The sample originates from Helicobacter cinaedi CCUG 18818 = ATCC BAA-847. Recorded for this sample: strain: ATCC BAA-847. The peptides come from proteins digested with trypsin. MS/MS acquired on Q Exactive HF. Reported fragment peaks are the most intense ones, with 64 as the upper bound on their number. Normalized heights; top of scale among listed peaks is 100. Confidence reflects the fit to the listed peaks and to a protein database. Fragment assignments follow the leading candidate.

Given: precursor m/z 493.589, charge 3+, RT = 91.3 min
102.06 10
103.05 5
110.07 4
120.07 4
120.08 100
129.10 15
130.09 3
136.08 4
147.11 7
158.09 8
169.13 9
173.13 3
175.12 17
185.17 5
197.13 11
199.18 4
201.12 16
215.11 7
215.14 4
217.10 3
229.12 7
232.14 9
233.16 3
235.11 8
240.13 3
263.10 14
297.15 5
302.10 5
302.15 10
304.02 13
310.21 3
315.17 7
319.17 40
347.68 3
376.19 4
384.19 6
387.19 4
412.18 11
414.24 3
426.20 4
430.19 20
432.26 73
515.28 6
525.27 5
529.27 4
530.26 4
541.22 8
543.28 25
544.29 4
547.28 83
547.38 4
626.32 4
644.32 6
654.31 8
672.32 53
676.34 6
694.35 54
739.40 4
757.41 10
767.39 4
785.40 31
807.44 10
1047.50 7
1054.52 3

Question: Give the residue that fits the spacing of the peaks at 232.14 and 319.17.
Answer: A difference of 87.03 is observed; it matches serine (S), residue mass 87.03.

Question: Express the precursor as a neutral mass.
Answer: 1477.745 Da, i.e. (m/z − 1.00728) × 3.

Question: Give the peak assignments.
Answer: 102.06 -> imm(E), 120.08 -> imm(F), 158.09 -> y1-NH3, 173.13 -> int(LS-CO), 175.12 -> y1, 201.12 -> int(LS), 215.11 -> y2-NH3, 229.12 -> int(DI), 232.14 -> y2, 235.11 -> int(FD-CO), 263.10 -> int(FD), 297.15 -> b3-H2O, 302.10 -> int(GED), 302.15 -> y3-NH3, 315.17 -> b3, 319.17 -> y3, 347.68 -> y6^2, 376.19 -> int(IFD), 412.18 -> b4-H2O, 414.24 -> y4-H2O, 430.19 -> b4, 432.26 -> y4, 515.28 -> a5, 525.27 -> b5-H2O, 529.27 -> y5-H2O, 530.26 -> y5-NH3, 543.28 -> b5, 547.28 -> y5, 644.32 -> a6, 654.31 -> b6-H2O, 672.32 -> b6, 676.34 -> y6-H2O, 694.35 -> y6, 757.41 -> a7, 767.39 -> b7-H2O, 785.40 -> b7, 807.44 -> y7, 1047.50 -> b9

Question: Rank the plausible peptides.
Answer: {"KGEDIEIFDLSGR": "99%"}